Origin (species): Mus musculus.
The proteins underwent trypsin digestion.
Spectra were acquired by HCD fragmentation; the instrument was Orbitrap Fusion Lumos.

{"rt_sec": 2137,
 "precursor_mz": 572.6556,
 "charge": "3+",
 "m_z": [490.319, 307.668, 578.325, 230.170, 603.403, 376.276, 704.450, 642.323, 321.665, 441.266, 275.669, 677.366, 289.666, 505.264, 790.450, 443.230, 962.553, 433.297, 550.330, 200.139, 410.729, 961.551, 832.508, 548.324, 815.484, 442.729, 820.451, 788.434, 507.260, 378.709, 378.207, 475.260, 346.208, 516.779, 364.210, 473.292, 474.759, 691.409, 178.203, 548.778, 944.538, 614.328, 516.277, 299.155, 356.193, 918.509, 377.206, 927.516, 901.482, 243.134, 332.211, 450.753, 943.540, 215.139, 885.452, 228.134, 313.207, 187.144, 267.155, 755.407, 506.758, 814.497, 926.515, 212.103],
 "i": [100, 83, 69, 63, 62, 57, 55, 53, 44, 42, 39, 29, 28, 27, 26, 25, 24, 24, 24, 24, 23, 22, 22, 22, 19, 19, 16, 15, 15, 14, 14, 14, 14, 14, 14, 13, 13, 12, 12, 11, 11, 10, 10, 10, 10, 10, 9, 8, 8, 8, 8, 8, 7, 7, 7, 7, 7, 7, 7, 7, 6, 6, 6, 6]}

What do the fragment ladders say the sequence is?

The 3+ precursor at m/z 572.6556 corresponds to a neutral mass of 1714.945 Da.

Series: y; read from: C-terminus; start: water plus a proton (19.018):
y1 376.276: +357.258 = K(+229.16)
y2 490.319: +114.043 = N
y3 603.403: +113.084 = L/I
y4 704.450: +101.047 = T
y5 832.508: +128.058 = Q
y6 961.551: +129.043 = E
Between the last y ion and the whole peptide (MH+): 754.40 = residues not identified by this step

b fragments, read from the N-terminus, starting with one proton (1.007):
b1 377.206: +376.199 = M(+15.99) with the terminal +229.16
b2 505.264: +128.058 = Q
b3 642.323: +137.059 = H
b4 755.407: +113.084 = L/I

The peptide matched here is [TMT6plex]-M[Oxidation]QHLEQTLNK[TMT6plex]; its mass is calculated as 1714.944 Da. Note that the steps do not separate L from I.

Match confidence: 0.99
Peaks accounted for: 376.276 is y1, 490.319 is y2, 603.403 is y3, 704.450 is y4, 832.508 is y5, 961.551 is y6, 377.206 is b1, 505.264 is b2, 642.323 is b3, 321.665 is b3^2, 755.407 is b4, 378.207 is b4^2, 442.729 is b5^2, 506.758 is b6^2, 473.292 is y2-NH3, 814.497 is y5-H2O, 815.484 is y5-NH3, 943.540 is y6-H2O, 441.266 is b2-CH4SO, 578.325 is b3-CH4SO, 691.409 is b4-CH4SO, 820.451 is b5-CH4SO, 614.328 is a3, 187.144 is int. TL-CO, 200.139 is int. LN-CO, 215.139 is int. TL, 228.134 is int. LN, 243.134 is int. LE, 230.170 is cleaved tag, 962.553 is y6 iso1